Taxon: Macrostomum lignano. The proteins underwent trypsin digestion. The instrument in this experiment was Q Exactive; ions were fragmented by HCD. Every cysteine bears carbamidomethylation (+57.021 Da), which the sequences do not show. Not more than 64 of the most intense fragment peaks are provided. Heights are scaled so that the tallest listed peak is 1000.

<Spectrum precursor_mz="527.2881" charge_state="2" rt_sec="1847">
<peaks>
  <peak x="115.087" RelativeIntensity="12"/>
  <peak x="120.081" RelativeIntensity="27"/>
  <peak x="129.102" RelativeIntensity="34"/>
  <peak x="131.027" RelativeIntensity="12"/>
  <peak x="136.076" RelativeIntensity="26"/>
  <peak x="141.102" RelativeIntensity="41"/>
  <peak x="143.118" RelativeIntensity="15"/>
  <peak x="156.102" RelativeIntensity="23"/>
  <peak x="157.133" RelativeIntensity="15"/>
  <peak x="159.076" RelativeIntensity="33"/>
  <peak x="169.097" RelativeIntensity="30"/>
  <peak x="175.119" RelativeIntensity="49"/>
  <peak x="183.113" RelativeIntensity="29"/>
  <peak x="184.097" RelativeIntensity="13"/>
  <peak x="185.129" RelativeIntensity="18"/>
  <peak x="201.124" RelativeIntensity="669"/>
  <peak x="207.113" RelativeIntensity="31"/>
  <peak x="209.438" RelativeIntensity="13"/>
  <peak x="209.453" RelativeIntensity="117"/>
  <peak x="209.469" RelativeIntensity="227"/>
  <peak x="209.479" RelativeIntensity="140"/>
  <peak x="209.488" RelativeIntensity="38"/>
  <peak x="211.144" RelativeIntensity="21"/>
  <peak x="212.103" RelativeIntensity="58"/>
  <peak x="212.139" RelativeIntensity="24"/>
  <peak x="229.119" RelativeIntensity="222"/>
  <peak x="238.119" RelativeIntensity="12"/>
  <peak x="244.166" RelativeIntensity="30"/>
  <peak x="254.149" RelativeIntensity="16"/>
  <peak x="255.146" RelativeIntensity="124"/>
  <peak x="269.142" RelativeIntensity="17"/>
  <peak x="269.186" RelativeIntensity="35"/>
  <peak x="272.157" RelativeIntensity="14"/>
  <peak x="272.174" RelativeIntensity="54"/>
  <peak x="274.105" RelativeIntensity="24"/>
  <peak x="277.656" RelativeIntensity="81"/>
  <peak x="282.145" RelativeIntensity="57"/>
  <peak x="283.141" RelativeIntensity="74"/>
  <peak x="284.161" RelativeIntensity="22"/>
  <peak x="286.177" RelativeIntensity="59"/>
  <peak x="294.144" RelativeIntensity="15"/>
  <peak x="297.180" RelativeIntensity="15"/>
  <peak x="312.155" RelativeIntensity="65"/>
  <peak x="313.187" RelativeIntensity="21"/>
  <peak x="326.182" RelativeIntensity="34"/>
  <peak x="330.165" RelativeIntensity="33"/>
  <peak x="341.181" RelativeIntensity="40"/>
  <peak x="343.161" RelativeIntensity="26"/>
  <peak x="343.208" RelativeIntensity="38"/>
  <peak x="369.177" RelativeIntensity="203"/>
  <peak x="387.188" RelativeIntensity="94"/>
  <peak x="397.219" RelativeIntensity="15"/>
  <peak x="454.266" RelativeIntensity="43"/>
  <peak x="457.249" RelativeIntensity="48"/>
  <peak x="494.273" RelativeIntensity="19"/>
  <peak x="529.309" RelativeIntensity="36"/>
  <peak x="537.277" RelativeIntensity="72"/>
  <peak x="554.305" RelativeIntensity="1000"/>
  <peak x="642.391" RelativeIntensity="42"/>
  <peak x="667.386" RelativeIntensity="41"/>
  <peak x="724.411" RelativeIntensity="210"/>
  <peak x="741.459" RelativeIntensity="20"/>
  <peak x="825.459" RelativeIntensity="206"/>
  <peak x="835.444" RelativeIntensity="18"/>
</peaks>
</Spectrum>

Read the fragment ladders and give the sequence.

Charge 2+ and m/z 527.2881 put the neutral mass of the precursor at 1052.562 Da.

y ions, from the C-terminus, starting at water plus a proton (19.018):
y1 175.119: +156.101 = R
y2 272.174: +97.055 = P
y3 343.208: +71.034 = A
y4 457.249: +114.041 = N
y5 554.305: +97.056 = P
y6 667.386: +113.081 = L/I
y7 724.411: +57.025 = G
y8 825.459: +101.048 = T
Subtracting the last y ion from MH+: 228.11 = a gap that may be D + L/I, or E + V, or M + P (this step gives no order)

b ladder, read from the N-terminal end, beginning with a proton (1.007):
b2 229.119: +228.112 = a gap that may be D + L/I, or E + V, or M + P (this step gives no order)
b3 330.165: +101.046 = T
b4 387.188: +57.023 = G

Putting the steps together: [gap 228.112]TGLPNAPR. This is not a full sequence. L is written for L/I.

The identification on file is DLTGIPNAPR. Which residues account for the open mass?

228.112: DL, 228.111 by calculation
Whole peptide: calculated 1052.561 Da, measured 1052.562.

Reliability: 0.99
Ions assigned:
internal AP-CO 141.10
internal TG 159.08
internal AP 169.10
y1 175.12
a2 201.12
internal IP 211.14
internal PN 212.10
b2 229.12
y2-NH3 255.15
y5-NH3 2+ 269.14
y2 272.17
y5 2+ 277.66
internal PNA 283.14
b3-H2O 312.16
y3-NH3 326.18
b3 330.17
y3 343.21
b4-H2O 369.18
b4 387.19
y4 457.25
y5-NH3 537.28
y5 554.31
y6 667.39
y7 724.41
y8 825.46